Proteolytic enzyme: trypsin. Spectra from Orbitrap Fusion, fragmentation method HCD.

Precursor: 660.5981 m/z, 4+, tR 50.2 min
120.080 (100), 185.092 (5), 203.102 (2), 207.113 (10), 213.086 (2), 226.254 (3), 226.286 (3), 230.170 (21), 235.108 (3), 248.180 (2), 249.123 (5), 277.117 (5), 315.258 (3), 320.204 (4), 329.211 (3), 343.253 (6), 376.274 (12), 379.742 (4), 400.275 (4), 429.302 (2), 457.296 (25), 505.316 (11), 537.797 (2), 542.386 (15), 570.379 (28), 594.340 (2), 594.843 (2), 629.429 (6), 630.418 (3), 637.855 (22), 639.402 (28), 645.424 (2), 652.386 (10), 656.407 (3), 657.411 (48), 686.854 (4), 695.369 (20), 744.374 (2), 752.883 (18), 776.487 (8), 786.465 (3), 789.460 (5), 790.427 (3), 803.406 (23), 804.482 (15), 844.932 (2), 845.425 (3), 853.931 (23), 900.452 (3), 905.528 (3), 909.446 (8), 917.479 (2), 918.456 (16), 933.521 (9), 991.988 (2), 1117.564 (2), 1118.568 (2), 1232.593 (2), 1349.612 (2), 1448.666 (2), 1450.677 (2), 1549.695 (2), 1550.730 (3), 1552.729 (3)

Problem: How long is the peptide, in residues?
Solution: Its length is 19 residues.

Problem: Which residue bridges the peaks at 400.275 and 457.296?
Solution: The residue matching the gap of 57.021 is glycine (G), residue mass 57.021.

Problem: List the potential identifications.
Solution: {"(+229.16)-IGGLSFETTDDSLREHFEK(+229.16)": 0.99}

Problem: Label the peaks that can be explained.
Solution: 376.274 [y1], 505.316 [y2], 652.386 [y3], 537.797 [y6²⁺], 594.340 [y7²⁺], 637.855 [y8²⁺], 695.369 [y9²⁺], 752.883 [y10²⁺], 803.406 [y11²⁺], 853.931 [y12²⁺], 918.456 [y13²⁺], 991.988 [y14²⁺], 343.253 [b1], 400.275 [b2], 457.296 [b3], 570.379 [b4], 657.411 [b5], 804.482 [b6], 933.521 [b7], 686.854 [y9-NH3²⁺], 744.374 [y10-NH3²⁺], 844.932 [y12-H2O²⁺], 845.425 [y12-NH3²⁺], 909.446 [y13-H2O²⁺], 639.402 [b5-H2O], 786.465 [b6-H2O], 315.258 [a1], 429.302 [a3], 542.386 [a4], 776.487 [a6], 905.528 [a7], 185.092 [internal-TT-H2O], 203.102 [internal-TT], 207.113 [internal-SF-CO], 235.108 [internal-SF], 249.123 [internal-FE-CO], 277.117 [internal-FE], 120.080 [imm. F], 230.170 [whole tag], 594.843 [y7²⁺+i]